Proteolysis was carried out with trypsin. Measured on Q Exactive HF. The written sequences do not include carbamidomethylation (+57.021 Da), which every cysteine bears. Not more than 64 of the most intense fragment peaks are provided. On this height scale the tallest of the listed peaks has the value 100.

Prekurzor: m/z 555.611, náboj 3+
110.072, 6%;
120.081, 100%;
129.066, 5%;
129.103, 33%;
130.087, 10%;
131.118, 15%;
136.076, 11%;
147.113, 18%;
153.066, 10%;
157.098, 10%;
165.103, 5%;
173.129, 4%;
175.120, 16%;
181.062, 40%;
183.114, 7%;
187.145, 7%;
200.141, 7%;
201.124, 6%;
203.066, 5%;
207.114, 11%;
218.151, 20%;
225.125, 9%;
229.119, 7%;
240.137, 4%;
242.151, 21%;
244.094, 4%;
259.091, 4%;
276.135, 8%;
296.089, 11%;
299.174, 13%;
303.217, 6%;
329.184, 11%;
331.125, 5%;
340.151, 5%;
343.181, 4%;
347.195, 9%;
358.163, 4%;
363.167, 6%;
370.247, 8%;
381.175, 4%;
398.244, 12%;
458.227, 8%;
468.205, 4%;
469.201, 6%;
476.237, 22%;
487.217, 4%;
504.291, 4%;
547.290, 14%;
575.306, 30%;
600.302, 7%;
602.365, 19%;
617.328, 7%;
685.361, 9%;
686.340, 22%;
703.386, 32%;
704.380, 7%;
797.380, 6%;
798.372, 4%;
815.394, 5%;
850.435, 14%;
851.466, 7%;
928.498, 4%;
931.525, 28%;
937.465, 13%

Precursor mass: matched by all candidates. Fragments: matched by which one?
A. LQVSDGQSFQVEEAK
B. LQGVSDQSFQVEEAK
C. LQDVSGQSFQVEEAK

Which one? B, LQGVSDQSFQVEEAK. Matched ions (b and y): 10 for A, 12 for B and 10 for C.

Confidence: high, 99%
Peak labels: [(120.081, "F immonium"), (129.103, "y1-H2O"), (130.087, "y1-NH3"), (147.113, "y1"), (157.098, "internal-GV"), (200.141, "y2-H2O"), (201.124, "y2-NH3"), (203.066, "internal-SD"), (218.151, "y2"), (225.125, "b2-NH3"), (229.119, "internal-VE"), (242.151, "b2"), (244.094, "internal-DQ"), (276.135, "internal-FQ"), (299.174, "b3"), (329.184, "y3-H2O"), (331.125, "internal-SDQ"), (340.151, "internal-VEE-H2O"), (343.181, "y6-H2O(2+)"), (347.195, "y3"), (358.163, "internal-VEE"), (363.167, "internal-QSF"), (370.247, "a4"), (398.244, "b4"), (458.227, "y4-H2O"), (476.237, "y4"), (575.306, "y5"), (600.302, "b6"), (685.361, "y6-H2O"), (686.340, "y6-NH3"), (797.380, "b8-H2O"), (798.372, "b8-NH3"), (815.394, "b8"), (850.435, "y7"), (937.465, "y8")]